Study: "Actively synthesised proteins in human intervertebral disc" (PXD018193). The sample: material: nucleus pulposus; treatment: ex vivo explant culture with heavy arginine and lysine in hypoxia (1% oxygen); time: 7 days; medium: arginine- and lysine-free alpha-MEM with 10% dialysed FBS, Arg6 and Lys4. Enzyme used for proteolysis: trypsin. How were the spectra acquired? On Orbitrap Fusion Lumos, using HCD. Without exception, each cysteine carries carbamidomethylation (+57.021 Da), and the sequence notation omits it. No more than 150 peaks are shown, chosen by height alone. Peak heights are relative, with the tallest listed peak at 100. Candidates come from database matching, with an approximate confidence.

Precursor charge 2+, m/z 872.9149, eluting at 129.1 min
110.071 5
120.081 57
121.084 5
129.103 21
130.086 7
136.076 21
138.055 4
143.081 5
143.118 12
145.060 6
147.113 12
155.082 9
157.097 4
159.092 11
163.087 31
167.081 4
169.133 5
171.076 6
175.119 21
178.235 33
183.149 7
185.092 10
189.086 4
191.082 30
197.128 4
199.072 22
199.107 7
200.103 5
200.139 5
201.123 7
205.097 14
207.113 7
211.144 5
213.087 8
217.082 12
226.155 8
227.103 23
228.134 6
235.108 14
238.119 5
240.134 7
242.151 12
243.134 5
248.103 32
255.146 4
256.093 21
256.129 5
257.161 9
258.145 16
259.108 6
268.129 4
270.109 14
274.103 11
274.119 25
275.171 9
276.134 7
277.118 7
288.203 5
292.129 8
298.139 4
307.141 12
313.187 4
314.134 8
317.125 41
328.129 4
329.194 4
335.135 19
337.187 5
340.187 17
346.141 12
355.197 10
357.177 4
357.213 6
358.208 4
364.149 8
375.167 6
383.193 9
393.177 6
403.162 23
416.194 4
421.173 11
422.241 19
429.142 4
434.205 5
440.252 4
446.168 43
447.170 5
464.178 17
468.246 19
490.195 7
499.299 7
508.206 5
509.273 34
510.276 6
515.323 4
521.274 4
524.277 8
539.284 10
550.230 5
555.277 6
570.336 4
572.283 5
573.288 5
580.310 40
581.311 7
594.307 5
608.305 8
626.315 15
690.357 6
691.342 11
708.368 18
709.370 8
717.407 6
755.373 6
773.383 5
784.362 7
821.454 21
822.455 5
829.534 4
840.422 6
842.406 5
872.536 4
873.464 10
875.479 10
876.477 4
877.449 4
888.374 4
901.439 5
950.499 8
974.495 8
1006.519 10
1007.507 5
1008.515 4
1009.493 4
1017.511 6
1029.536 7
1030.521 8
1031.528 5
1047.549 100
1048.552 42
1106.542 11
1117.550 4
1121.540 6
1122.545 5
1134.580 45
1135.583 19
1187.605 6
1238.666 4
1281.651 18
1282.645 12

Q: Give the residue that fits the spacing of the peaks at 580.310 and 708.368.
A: Observed 128.058, residue mass 128.059, matched to glutamine (Q).

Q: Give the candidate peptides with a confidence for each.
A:
* (carb)-FGSEFSPELQASFQK - probable

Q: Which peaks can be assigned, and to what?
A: 120.081 -> immonium F, 121.084 -> immonium F isotope, 129.103 -> y1-H2O, 130.086 -> y1-NH3, 145.060 -> int(GS), 147.113 -> y1, 157.097 -> int(SP-CO), 163.087 -> a1, 167.081 -> int(SP-H2O), 185.092 -> int(SP), 189.086 -> int(SE-CO), 191.082 -> b1, 199.072 -> int(SE-H2O), 199.107 -> int(PE-CO), 200.103 -> int(QA), 207.113 -> int(FS-CO), 217.082 -> int(SE), 227.103 -> int(PE), 235.108 -> int(FS), 242.151 -> int(LQ), 243.134 -> int(EL), 248.103 -> b2, 256.093 -> int(GSE-H2O), 257.161 -> y2-H2O, 258.145 -> y2-NH3, 259.108 -> int(EF-H2O), 274.103 -> int(GSE), 275.171 -> y2, 276.134 -> int(FQ), 277.118 -> int(EF), 307.141 -> a3, 313.187 -> int(LQA), 314.134 -> int(SPE), 317.125 -> b3-H2O, 335.135 -> b3, 340.187 -> int(PEL), 346.141 -> int(SEF-H2O), 364.149 -> int(SEF), 421.173 -> int(GSEF), 422.241 -> y3, 434.205 -> int(QASF), 446.168 -> b4-H2O, 447.170 -> b4-H2O isotope, 464.178 -> b4, 468.246 -> int(PELQ), 509.273 -> y4, 510.276 -> y4 isotope, 524.277 -> y9^2+, 539.284 -> int(PELQA), 580.310 -> y5, 581.311 -> y5 isotope, 626.315 -> int(PELQAS), 690.357 -> y6-H2O, 691.342 -> y6-NH3, 708.368 -> y6, 709.370 -> y6 isotope, 821.454 -> y7, 822.455 -> y7 isotope, 950.499 -> y8, 1029.536 -> y9-H2O, 1030.521 -> y9-NH3, 1031.528 -> y9-NH3 isotope, 1047.549 -> y9, 1048.552 -> y9 isotope, 1117.550 -> y10-NH3, 1134.580 -> y10, 1135.583 -> y10 isotope, 1281.651 -> y11, 1282.645 -> y11 isotope